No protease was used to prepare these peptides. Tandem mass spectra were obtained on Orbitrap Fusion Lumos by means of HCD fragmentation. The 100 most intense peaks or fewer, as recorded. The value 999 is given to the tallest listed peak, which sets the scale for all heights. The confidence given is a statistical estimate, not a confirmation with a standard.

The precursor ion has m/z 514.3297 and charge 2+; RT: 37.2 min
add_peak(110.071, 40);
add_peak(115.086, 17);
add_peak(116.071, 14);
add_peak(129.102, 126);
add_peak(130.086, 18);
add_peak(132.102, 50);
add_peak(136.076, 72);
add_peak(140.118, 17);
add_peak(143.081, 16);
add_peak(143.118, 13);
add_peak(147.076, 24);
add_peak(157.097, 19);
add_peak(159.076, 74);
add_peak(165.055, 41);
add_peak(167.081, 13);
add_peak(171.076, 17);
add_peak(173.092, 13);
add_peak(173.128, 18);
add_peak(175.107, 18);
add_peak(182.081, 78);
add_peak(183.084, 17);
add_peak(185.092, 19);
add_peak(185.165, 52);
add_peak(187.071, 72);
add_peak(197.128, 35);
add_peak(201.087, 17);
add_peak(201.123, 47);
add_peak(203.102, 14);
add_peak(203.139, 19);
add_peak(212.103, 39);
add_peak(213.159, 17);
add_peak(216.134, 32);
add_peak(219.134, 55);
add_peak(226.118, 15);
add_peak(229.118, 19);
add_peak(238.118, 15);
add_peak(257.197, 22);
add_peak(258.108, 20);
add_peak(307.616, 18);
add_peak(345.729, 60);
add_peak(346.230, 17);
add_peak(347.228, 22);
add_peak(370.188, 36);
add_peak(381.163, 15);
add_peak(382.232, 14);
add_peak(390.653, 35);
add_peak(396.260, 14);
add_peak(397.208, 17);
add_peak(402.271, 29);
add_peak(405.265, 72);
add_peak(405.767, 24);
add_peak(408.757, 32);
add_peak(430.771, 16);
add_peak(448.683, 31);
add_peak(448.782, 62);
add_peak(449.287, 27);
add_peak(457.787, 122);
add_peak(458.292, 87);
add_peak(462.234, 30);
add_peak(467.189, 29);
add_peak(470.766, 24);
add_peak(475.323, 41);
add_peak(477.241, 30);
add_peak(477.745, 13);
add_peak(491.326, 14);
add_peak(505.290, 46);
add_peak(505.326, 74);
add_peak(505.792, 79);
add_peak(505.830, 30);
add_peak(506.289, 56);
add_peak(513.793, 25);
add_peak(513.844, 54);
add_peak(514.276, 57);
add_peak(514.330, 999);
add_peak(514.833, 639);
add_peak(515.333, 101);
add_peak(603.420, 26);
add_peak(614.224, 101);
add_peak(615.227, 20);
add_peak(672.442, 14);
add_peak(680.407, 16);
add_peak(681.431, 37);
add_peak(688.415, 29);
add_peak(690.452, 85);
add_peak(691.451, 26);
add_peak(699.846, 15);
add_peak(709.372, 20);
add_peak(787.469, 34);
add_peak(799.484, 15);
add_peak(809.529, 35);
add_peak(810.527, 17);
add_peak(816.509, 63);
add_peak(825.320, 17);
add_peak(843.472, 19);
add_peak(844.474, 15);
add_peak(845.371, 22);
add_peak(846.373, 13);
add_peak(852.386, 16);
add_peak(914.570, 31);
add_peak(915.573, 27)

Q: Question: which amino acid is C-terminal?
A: Leucine or isoleucine, i.e. L/I.

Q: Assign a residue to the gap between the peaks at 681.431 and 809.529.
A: Observed 128.098, residue mass 128.095, matched to lysine (K).

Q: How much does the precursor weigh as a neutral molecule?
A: By the relation M = (m/z − 1.00728) × 2, M is 1026.645 Da.

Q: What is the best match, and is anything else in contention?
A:
1. [Gln->pyro-Glu]-QLISKKKSL (confidence 0.99)

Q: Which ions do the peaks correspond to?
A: precursor^2+ = 514.330, precursor^2+ 13C = 514.833, precursor^2+ 13C2 = 515.333, y6 = 690.452, precursor-H2O^2+ = 505.326, b7^2+ = 405.265, b8^2+ = 448.782, y6^2+ = 345.729, y2 = 219.134, y1 = 132.102, y2-H2O = 201.123, y4 = 475.323, b6 = 681.431, b7 = 809.529, a2 = 197.128, precursor-H2O^2+ 13C = 505.830, y7^2+ = 402.271, b8^2+ 13C = 449.287, y5 = 603.420, y6 13C = 691.451, b7^2+ 13C = 405.767, y3 = 347.228, y6^2+ 13C = 346.230, b7 13C = 810.527, b7-H2O^2+ = 396.260, y6-H2O = 672.442

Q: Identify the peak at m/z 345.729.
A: The peak at m/z 345.729 is assigned to y6^2+, which represents the last 6 residues (SKKKSL), charge 2+.

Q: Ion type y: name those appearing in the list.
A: y1, y2, y3, y4, y5, y6 and y7.